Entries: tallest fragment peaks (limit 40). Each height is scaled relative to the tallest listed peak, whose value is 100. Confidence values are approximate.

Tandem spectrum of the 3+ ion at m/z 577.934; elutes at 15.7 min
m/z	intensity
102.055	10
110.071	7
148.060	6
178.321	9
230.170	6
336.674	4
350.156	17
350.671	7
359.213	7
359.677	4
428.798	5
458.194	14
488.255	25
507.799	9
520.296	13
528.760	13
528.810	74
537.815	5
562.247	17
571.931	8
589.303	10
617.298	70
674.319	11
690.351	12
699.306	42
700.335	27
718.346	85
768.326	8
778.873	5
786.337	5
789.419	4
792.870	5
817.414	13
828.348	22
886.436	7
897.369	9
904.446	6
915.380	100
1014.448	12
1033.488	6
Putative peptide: (tmt)-EEETVSEHREEE
Estimated probability: 99%
Formula: C67[13C]4H111N18[15N]O31
Calculated monoisotopic mass: 1730.7798 Da
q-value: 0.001
From protein: Titin (Ttn, A2ASS6)
Location: 10606-10617
Organism: Mus musculus
Stretches of unproven order: R9-E11
Fragment ions: [(102.055, "E immonium"), (110.071, "H immonium"), (148.060, "y1"), (230.170, "tag ion"), (350.156, "y5++"), (359.213, "b1"), (458.194, "y7++"), (488.255, "b2"), (562.247, "y4"), (571.931, "parent-H2O+++"), (589.303, "a3"), (617.298, "b3"), (690.351, "a4"), (699.306, "y5"), (700.335, "b4-H2O"), (718.346, "b4"), (789.419, "a5"), (792.870, "b11++"), (817.414, "b5"), (828.348, "y6"), (886.436, "b6-H2O"), (897.369, "y7-H2O"), (904.446, "b6"), (915.380, "y7"), (1014.448, "y8"), (1033.488, "b7")]

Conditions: The sample was sourced from Mus musculus. Conditions of this sample: strain: C57BL/6J; material: quadriceps muscle; extract: TiO2 phosphopeptide enrichment (acetyl-lysine flow-through); sex: female; mixed groups: young, aged, aged + Corylin, pooled reference. Digest: trypsin. MS/MS acquired on Orbitrap Fusion Lumos.